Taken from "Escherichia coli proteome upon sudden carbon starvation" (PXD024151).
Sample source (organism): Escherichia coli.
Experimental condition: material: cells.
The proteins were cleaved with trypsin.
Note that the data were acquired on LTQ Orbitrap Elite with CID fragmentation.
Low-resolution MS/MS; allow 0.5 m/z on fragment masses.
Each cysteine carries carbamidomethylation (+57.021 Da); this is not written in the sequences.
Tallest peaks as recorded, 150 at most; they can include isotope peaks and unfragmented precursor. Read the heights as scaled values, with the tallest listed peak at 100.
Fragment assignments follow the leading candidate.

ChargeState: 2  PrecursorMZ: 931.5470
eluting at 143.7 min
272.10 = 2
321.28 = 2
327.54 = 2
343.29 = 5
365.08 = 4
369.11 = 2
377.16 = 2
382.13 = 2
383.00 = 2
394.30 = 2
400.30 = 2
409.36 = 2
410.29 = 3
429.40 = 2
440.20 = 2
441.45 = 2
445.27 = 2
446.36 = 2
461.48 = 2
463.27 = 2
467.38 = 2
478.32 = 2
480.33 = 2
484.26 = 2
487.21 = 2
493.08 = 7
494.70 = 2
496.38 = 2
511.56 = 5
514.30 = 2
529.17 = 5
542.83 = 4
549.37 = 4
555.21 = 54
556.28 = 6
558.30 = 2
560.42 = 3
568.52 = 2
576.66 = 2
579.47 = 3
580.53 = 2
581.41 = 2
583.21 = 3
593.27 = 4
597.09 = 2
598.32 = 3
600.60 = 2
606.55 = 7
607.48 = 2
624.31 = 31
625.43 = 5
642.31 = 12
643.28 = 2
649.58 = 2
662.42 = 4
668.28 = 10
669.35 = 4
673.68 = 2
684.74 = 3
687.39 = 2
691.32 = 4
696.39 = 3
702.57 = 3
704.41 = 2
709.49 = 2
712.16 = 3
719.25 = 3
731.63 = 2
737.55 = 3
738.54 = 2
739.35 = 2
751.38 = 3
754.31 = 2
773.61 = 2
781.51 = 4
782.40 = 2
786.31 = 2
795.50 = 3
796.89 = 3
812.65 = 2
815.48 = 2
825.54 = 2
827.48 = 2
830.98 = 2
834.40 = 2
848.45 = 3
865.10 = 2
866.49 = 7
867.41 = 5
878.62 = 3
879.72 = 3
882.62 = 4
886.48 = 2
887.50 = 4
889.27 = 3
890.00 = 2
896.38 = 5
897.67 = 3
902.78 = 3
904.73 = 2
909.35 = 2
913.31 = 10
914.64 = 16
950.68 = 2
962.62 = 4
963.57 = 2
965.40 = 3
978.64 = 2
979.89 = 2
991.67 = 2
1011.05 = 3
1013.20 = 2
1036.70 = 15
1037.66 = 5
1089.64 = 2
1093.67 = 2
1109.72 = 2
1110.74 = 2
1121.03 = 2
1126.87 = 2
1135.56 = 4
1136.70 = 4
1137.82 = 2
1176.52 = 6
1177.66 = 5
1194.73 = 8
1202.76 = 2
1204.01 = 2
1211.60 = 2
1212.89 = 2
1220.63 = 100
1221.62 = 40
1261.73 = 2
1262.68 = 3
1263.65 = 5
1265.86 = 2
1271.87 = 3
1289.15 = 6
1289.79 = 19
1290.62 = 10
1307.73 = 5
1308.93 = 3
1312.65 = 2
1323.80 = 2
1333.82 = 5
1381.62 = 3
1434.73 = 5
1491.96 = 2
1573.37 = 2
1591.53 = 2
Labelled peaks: y3 at 343.29, y5 at 555.21, y6 at 668.28, y7 at 781.51, y11 at 1220.63, y12 at 1333.82, y13 at 1434.73, b6 at 529.17, b7 at 642.31, b12 at 1194.73, b13 at 1307.73, y4-H2O at 440.20, b7-H2O at 624.31, b13-H2O at 1289.79, y5 iso1 at 556.28, b7-H2O iso1 at 625.43, b7 iso1 at 643.28, y6 iso1 at 669.35, y7 iso1 at 782.40, y11 iso1 at 1221.62, b13-H2O iso1 at 1290.62, b13 iso1 at 1308.93
Best hit: AGSVLTIPLQTLLPDAPR [confident, 99%]
Formula: C84H144N22O25; Calculated monoisotopic mass: 1861.0673 Da; Share of listed intensity explained: 48%; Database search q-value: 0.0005; Source protein: Probable L,D-transpeptidase YcfS (ycfS, P75954); Protein positions: 84-101; Organism: Escherichia coli; Precursor neutral mass: 1861.079 Da